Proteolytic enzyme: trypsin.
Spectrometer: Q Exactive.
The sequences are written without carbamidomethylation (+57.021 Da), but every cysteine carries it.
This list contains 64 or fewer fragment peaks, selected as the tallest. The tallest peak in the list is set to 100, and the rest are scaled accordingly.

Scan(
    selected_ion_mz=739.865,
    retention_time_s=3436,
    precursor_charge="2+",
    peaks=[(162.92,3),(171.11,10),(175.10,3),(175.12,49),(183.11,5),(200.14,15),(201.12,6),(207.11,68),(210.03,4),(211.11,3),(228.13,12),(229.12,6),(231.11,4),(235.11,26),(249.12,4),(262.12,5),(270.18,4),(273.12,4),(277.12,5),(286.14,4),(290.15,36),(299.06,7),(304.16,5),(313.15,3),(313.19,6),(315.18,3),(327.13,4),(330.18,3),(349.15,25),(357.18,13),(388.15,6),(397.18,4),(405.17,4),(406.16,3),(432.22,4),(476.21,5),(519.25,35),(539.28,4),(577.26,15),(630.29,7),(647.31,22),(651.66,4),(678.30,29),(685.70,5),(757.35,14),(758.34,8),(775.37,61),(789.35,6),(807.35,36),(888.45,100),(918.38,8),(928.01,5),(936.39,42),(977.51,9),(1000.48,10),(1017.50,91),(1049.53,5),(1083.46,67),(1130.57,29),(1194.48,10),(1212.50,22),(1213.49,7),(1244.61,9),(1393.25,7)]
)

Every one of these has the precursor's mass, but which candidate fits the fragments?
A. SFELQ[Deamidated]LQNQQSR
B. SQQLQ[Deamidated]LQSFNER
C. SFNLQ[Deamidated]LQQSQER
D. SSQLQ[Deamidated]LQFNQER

Best fit: C
Matches among the b and y ions: 3 for A, 2 for B, 12 for C and 3 for D.

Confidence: firm
Labelled peaks: 175.12 is y1, 200.14 is internal-NL-CO, 207.11 is a2, 228.13 is internal-NL, 235.11 is b2, 262.12 is internal-FN, 304.16 is y2, 349.15 is b3, 357.18 is internal-NLQ[Deamidated], 432.22 is y3, 519.25 is y4, 630.29 is y5-NH3, 647.31 is y5, 757.35 is y6-H2O, 758.34 is y6-NH3, 775.37 is y6, 888.45 is y7, 1000.48 is y8-NH3, 1017.50 is y8, 1130.57 is y9, 1244.61 is y10